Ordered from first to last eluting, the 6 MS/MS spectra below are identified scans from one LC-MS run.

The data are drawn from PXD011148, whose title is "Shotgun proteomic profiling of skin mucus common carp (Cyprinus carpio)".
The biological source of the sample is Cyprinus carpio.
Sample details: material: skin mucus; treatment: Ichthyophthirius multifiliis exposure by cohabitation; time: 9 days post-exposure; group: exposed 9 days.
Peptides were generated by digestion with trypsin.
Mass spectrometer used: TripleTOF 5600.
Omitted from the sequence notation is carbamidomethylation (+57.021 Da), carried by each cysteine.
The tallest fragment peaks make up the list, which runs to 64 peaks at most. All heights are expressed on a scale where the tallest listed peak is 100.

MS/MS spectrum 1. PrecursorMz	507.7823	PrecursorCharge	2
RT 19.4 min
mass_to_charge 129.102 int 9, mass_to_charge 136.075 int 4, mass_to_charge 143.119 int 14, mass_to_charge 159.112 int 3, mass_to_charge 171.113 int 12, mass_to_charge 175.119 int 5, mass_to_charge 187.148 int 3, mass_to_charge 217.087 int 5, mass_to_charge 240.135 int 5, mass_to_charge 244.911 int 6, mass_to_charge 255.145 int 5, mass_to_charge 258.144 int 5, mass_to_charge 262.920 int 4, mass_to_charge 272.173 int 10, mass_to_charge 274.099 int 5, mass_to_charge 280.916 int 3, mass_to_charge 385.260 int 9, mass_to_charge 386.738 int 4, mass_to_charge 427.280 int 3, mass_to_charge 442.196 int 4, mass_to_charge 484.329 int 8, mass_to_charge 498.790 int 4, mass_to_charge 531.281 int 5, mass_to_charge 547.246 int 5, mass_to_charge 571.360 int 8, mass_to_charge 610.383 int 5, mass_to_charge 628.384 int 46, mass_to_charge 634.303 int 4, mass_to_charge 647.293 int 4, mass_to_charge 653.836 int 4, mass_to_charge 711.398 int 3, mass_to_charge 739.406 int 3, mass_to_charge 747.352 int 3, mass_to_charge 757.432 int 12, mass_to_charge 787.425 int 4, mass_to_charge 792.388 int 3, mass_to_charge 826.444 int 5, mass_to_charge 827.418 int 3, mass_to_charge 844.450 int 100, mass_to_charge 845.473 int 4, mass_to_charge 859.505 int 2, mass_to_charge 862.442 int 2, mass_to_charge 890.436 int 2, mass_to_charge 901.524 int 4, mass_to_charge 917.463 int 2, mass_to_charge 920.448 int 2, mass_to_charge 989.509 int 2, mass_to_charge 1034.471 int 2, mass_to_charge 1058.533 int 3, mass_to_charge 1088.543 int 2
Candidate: AVSEGSVIPR
Chance of being right: 0.99
Alternative assignments: none
Elemental formula: C43H75N13O15
Theoretical neutral mass: 1013.5506 Da
Observed mass: 1013.550 Da
Fragment assignments: 143.12 [a2], 171.11 [b2], 175.12 [y1], 240.14 [b3-H2O], 255.15 [y2-NH3], 258.14 [b3], 272.17 [y2], 385.26 [y3], 484.33 [y4], 571.36 [y5], 628.38 [y6], 739.41 [y7-H2O], 757.43 [y7], 826.44 [y8-H2O], 827.42 [y8-NH3], 844.45 [y8]

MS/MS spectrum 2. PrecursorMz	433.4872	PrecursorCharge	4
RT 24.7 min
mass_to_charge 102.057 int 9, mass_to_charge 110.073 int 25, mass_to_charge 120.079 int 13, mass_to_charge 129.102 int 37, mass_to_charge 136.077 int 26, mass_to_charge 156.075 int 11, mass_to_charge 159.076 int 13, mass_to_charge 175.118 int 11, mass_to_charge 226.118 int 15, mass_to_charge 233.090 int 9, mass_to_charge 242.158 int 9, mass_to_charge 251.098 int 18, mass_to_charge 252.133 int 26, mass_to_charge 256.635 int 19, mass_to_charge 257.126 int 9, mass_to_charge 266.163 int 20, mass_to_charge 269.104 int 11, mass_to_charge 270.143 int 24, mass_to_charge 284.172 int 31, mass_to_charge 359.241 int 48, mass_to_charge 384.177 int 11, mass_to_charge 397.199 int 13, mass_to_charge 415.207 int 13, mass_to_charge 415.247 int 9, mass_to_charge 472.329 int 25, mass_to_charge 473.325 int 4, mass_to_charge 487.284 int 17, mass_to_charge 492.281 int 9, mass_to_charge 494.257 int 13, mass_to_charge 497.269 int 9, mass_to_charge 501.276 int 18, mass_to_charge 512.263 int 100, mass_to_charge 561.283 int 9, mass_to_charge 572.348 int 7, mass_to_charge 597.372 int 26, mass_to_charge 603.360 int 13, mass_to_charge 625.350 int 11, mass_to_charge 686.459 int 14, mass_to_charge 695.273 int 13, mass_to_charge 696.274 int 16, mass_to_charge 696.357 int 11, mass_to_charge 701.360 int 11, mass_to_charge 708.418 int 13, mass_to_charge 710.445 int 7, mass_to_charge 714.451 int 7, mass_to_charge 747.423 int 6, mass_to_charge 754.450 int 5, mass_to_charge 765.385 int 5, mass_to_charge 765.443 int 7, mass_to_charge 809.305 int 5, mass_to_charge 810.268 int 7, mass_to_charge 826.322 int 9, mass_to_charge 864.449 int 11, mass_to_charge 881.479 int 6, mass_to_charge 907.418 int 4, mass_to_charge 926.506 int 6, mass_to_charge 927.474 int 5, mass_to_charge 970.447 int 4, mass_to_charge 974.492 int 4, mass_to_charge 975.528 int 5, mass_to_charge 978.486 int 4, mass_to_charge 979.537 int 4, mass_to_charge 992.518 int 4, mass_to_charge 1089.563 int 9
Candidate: KASSLKVDYNLPMHK
Chance of being right: 0.99
Alternative assignments: none
Elemental formula: C77H127N21O22S
Theoretical neutral mass: 1729.9185 Da
Observed mass: 1729.920 Da
Fragment assignments: 110.07 [H immonium], 129.10 [y1-H2O], 136.08 [Y immonium], 256.64 [y4 2+], 266.16 [y2-H2O], 270.14 [b3-NH3], 284.17 [y2], 397.20 [y3-H2O], 415.21 [y3], 415.25 [b8 2+], 487.28 [b5], 494.26 [y4-H2O], 512.26 [y4], 597.37 [b6-H2O], 625.35 [y5], 686.46 [a7], 714.45 [b7], 975.53 [b9-NH3], 1089.56 [b10-NH3]

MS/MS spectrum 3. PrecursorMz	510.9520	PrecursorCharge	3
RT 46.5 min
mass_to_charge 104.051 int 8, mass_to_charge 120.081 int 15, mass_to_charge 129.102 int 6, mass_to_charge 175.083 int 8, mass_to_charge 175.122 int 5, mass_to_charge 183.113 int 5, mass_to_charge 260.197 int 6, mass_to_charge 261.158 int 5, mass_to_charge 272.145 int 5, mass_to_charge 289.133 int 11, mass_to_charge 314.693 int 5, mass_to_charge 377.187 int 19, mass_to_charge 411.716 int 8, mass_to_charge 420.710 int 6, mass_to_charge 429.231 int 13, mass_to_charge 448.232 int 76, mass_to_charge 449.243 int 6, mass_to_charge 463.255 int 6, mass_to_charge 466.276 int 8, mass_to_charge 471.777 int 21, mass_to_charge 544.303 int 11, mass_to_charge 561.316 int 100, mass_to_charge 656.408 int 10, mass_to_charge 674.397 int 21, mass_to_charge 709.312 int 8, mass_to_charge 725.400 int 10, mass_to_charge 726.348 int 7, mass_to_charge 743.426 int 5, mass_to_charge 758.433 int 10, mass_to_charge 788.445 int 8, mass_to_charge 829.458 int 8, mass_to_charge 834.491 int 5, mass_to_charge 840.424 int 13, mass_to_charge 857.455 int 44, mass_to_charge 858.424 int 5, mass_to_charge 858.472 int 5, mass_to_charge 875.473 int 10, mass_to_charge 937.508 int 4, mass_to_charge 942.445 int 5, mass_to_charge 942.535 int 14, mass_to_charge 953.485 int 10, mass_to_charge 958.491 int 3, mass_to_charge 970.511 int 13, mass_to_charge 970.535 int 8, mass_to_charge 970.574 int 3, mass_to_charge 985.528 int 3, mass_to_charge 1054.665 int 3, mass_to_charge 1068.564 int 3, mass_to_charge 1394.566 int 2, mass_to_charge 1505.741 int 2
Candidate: KREELSNILAAMR
Chance of being right: 0.99
Alternative assignments: none
Elemental formula: C64H115N21O20S
Theoretical neutral mass: 1529.8348 Da
Observed mass: 1529.834 Da
Fragment assignments: 104.05 [M immonium], 175.12 [y1], 272.15 [b4 2+], 289.13 [y2-NH3], 420.71 [b7-NH3 2+], 429.23 [b7 2+], 448.23 [y4], 561.32 [y5], 674.40 [y6], 725.40 [b6-H2O], 788.45 [y7], 840.42 [b7-NH3], 857.46 [b7], 875.47 [y8], 942.54 [a8], 970.54 [b8]

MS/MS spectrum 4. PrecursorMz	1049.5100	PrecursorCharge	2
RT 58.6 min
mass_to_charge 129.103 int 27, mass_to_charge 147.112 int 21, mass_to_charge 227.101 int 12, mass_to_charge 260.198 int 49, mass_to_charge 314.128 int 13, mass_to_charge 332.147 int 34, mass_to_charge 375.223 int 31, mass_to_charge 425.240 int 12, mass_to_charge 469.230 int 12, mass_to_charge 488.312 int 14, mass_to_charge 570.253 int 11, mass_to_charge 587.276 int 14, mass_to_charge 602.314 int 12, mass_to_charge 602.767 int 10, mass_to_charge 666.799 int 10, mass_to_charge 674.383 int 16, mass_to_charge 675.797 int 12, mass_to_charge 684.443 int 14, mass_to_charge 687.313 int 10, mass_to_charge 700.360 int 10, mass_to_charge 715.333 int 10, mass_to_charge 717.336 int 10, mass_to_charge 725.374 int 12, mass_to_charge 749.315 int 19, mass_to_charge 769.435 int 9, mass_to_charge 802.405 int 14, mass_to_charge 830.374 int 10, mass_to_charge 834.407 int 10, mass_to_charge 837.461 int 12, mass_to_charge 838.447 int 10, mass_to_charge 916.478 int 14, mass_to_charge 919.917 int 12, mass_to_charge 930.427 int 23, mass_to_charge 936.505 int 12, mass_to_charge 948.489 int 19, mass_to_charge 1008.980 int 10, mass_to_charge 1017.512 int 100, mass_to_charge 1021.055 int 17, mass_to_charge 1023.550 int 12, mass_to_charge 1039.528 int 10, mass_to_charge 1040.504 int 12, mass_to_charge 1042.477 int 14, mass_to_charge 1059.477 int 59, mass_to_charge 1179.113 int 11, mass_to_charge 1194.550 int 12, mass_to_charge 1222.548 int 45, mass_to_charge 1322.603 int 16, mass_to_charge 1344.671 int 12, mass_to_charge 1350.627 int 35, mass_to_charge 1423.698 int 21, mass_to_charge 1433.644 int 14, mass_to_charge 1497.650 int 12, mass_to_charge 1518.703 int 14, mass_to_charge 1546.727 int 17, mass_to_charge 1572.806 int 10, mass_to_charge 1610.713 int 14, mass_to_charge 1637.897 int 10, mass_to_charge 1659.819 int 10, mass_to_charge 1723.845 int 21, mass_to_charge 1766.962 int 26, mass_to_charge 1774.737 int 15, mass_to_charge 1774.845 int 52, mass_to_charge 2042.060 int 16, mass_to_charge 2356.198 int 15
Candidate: SDLDRQSQEYQM(+15.99)LLDIK
Chance of being right: 0.99
Alternative assignments: none
Elemental formula: C88H144N24O33S
Theoretical neutral mass: 2097.0048 Da
Observed mass: 2097.005 Da
Fragment assignments: 129.10 [y1-H2O], 147.11 [y1], 260.20 [y2], 375.22 [y3], 488.31 [y4], 570.25 [b5-NH3], 587.28 [b5], 602.77 [b10-H2O 2+], 666.80 [b11-H2O 2+], 675.80 [b11 2+], 715.33 [b6], 749.32 [b12 2+], 916.48 [y15-CH4SO 2+], 919.92 [b15 2+], 930.43 [b8], 948.49 [y15 2+], 1017.51 [parent-CH4SO 2+], 1040.50 [parent-H2O 2+], 1059.48 [b9], 1222.55 [b10], 1497.65 [b12], 1610.71 [b13]

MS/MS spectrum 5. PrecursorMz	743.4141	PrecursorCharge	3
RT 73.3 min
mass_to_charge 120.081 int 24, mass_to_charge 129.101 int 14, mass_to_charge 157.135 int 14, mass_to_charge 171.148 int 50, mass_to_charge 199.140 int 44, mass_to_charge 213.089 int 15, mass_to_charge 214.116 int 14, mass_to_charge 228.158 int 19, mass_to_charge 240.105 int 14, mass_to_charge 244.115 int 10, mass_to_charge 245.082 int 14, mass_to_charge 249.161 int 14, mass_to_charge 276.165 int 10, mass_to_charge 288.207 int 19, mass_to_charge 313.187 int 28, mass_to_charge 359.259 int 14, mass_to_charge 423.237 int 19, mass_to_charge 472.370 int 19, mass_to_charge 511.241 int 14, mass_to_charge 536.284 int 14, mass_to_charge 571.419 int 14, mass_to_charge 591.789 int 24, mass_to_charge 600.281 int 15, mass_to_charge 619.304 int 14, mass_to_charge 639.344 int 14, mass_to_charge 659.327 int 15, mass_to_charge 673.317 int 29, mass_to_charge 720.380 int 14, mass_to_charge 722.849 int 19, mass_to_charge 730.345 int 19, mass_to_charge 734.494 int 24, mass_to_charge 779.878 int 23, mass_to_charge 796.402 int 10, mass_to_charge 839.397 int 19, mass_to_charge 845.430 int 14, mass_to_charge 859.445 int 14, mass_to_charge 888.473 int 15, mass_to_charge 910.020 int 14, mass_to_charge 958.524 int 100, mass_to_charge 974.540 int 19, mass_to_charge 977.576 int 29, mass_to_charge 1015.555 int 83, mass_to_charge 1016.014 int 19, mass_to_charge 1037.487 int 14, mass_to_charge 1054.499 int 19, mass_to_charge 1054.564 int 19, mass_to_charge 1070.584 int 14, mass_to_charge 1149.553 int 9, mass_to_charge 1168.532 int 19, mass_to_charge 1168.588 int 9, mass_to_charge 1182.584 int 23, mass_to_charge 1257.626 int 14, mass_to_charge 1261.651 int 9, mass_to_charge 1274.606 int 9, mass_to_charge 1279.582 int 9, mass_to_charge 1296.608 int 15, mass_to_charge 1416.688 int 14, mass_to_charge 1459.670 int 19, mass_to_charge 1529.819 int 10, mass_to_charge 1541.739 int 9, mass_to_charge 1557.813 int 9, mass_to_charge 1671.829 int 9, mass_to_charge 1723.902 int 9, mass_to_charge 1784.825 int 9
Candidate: VVNPNLDRETIDQYVLLVK
Chance of being right: 0.90
Alternative assignments: none
Elemental formula: C100H166N26O31
Theoretical neutral mass: 2227.2212 Da
Observed mass: 2227.220 Da
Fragment assignments: 129.10 [y1-H2O], 171.15 [a2], 313.19 [b3], 359.26 [y3], 571.42 [y5], 734.49 [y6], 910.02 [y15 2+], 958.52 [y16 2+], 977.58 [y8], 1015.56 [y17 2+]

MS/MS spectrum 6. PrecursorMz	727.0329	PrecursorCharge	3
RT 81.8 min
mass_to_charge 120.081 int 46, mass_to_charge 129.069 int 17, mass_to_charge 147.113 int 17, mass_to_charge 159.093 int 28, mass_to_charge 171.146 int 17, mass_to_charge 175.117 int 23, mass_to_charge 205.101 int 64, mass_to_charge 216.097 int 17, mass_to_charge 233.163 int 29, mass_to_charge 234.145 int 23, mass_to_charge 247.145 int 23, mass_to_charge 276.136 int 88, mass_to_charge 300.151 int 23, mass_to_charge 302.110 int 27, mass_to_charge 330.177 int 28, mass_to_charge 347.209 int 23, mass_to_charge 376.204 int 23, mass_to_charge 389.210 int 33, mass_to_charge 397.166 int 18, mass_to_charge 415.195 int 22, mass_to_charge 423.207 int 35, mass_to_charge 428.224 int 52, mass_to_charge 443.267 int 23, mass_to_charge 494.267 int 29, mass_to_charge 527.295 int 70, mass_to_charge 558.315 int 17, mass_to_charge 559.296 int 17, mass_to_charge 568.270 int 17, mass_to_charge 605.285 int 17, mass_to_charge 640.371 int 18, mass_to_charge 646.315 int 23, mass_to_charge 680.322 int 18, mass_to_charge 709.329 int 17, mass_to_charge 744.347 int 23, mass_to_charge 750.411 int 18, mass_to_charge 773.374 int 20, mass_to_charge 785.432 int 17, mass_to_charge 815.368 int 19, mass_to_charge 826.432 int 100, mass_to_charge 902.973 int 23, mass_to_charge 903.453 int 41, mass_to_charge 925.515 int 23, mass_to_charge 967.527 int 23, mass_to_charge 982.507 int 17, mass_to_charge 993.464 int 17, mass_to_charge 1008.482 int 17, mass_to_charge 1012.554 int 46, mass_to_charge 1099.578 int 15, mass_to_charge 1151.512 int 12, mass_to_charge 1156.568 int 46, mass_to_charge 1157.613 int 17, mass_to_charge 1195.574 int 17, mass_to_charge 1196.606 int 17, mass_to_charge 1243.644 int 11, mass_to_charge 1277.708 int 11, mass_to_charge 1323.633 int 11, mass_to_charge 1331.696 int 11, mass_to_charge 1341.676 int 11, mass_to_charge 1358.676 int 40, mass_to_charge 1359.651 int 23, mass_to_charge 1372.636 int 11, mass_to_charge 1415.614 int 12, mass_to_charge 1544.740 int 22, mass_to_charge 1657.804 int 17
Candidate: FGAVFLWDSGSSVGEIVGHSK
Chance of being right: 0.99
Alternative assignments: none
Elemental formula: C100H147N25O30
Theoretical neutral mass: 2178.0746 Da
Observed mass: 2178.077 Da
Fragment assignments: 120.08 [F immonium], 147.11 [y1], 159.09 [W immonium], 205.10 [b2], 234.15 [y2], 247.15 [VF internal], 276.14 [b3], 376.20 [y7-H2O 2+], 428.22 [y4], 527.30 [y5], 640.37 [y6], 826.43 [y8], 925.52 [y9], 1012.55 [y10], 1099.58 [y11], 1243.64 [y13], 1358.68 [y14], 1544.74 [y15], 1657.80 [y16]